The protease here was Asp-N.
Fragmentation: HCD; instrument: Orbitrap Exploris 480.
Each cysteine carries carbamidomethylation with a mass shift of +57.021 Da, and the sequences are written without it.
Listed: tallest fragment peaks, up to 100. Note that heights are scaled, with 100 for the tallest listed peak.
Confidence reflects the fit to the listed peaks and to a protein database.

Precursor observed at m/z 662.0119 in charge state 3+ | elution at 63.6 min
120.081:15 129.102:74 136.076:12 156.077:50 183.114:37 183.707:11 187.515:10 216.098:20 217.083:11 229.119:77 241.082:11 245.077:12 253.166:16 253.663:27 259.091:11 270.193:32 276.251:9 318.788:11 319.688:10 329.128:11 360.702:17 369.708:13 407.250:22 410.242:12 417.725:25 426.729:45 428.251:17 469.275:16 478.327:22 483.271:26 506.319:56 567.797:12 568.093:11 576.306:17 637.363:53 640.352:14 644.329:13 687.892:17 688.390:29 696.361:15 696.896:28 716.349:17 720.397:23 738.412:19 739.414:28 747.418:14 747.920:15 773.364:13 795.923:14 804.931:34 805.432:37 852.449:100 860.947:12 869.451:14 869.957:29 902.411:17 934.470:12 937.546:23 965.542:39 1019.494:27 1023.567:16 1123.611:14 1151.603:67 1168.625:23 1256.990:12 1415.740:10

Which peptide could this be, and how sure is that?
LRHVMTNLGEKLTDEEV
Reliability: 0.99

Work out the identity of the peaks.
b7: 852.45
y2-H2O: 229.12
b10: 1151.60
b4: 506.32
b5: 637.36
b7 2+: 426.73
b8: 965.54
b14 2+ M+1: 805.43
b14 2+: 804.93
b2: 270.19
b12-NH3 2+: 688.39
b12 2+: 696.90
b4 2+: 253.66
y9: 1019.49
b8 2+: 483.27
b7-H2O 2+: 417.73
a8: 937.55
b6-H2O: 720.40
b3: 407.25
a4: 478.33
internal-TN: 216.10
b6: 738.41
b6-H2O 2+: 360.70
b10 2+: 576.31
internal-LGEK: 428.25
b12-H2O 2+: 687.89
b2-NH3: 253.17
b13 2+ M+1: 747.92
b11 2+: 640.35
b14-H2O 2+: 795.92
b15 2+: 869.45
b13 2+: 747.42
a10: 1123.61
b6 2+: 369.71
b10-NH3 2+: 567.80
internal-DE: 245.08
b15-NH3 2+: 860.95
internal-EE-H2O: 241.08
internal-TD: 217.08
internal-EE: 259.09

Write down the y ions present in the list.
y9.

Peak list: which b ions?
b2, b3, b4, b5, b6, b7, b8, b10, b11, b12, b13, b14 and b15.

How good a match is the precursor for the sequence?
Calculated m/z: 662.0105; error: +2.2 ppm.

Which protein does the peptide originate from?
Calmodulin isoform X1 (LOC113505800, A0A7E5WVW2), residues 110 to 126.